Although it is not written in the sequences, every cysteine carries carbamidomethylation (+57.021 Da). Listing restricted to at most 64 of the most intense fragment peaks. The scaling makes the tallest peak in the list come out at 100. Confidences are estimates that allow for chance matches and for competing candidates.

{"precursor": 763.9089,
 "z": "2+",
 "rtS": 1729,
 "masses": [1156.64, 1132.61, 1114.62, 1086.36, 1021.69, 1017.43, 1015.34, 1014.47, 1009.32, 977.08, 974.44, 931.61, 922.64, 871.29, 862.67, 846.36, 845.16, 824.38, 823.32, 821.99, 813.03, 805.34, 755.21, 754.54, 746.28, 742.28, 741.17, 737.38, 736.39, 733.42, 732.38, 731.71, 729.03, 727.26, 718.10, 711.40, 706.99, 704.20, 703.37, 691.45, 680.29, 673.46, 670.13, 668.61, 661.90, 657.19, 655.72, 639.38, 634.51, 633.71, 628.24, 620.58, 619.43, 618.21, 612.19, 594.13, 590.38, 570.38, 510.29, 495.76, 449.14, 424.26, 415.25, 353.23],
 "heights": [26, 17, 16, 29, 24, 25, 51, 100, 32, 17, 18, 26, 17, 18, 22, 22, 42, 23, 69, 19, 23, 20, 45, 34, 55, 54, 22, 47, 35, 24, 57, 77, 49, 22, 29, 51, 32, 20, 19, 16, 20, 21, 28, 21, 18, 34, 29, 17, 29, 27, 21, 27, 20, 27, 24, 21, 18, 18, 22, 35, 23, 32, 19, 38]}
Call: ELQAAGK[+6.0201]SPEDLEK[+6.0201]
P(correct): 99%
Mods: a heavy SILAC label on K7 and a heavy SILAC label on K14 | Elemental formula: C52[13C]12H107N17O25 | Theoretical neutral mass: 1525.8027 Da | Matched intensity: 28% | Bond coverage: 8 of 13 | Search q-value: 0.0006
Peak annotations:
424.26	b4-H2O
510.29	y4
570.38	b6
639.38	y5
704.20	b7
736.39	y6
755.21	parent-H2O++
805.34	y7-H2O
823.32	y7
824.38	y7 M+1
1014.47	y9
1015.34	y9 M+1
1017.43	b10
1114.62	b11-H2O
1132.61	b11
1156.64	y11

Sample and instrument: The material is from Mus musculus. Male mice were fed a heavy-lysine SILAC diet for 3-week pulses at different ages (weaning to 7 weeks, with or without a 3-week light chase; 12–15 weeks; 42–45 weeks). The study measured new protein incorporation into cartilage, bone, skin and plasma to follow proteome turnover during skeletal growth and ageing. Experimental condition: treatment: pulsed SILAC heavy lysine diet. Proteins were digested with trypsin. Note that fragmentation was by CID. The fragment scans are low resolution (about ±0.5 m/z).